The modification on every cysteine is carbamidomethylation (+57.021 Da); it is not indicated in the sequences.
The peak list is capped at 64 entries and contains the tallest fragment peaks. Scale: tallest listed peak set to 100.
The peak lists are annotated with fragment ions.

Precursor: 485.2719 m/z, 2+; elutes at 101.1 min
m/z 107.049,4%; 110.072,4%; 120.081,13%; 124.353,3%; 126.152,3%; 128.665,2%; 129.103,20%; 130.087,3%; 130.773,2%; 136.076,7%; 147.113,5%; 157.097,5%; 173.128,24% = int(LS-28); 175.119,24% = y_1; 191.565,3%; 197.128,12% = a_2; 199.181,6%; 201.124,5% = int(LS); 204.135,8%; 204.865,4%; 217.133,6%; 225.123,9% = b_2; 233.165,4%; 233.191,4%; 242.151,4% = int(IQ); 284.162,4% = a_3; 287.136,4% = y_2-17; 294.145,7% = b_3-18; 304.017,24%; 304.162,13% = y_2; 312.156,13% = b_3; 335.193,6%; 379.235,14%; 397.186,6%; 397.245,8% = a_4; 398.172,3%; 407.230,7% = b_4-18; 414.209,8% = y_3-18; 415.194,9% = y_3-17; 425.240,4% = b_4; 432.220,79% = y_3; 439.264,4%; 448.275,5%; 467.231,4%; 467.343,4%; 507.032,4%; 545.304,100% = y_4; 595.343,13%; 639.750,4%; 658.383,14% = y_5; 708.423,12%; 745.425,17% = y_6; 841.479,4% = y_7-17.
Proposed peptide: (pyro)-QLSLIQER
Confidence: high, 99%
Matched intensity: 64%
Bond coverage: 6 of 7
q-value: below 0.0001
Organism: Helicobacter cinaedi
Observed mass: 968.529 Da

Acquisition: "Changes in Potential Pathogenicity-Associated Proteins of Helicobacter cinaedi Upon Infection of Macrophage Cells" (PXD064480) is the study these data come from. The sample was obtained from Helicobacter cinaedi CCUG 18818 = ATCC BAA-847. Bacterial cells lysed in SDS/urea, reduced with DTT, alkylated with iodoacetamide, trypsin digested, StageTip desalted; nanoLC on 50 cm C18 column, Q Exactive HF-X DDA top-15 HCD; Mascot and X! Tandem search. Recorded for this sample: strain: ATCC BAA-847. Protease used: trypsin.